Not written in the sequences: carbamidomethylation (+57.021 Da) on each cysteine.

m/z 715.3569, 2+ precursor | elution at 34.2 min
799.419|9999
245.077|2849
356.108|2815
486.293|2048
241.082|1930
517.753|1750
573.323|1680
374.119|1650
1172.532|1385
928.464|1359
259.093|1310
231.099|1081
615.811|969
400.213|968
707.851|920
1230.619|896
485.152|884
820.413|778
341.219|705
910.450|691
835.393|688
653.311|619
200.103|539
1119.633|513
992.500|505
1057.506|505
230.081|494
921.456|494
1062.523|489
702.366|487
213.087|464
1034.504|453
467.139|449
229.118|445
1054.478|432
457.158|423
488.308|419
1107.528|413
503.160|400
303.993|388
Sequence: AQPAGAVVMEGSNAK (prob. 60%); or something unlisted (prob. 40%)
Labelled peaks:
ion	m/z
y8	835.393
y11	1062.523
y13	1230.619
y13 2+	615.811
b2	200.103
Probably mixed in: EEDEEPESPLEK (2+, m/z 715.81): b2 259.093, b3 374.119, y4 486.293, b4 503.160, y5 573.323, y6 702.366, y7 799.419, y8 928.464, y9 1057.506, y10 1172.532

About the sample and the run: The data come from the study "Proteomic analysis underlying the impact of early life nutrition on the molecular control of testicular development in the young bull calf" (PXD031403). The sample is from Bos taurus. Sample conditions: material: testes parenchyma. Protease: trypsin. Spectra were acquired by HCD fragmentation; the instrument was Q Exactive.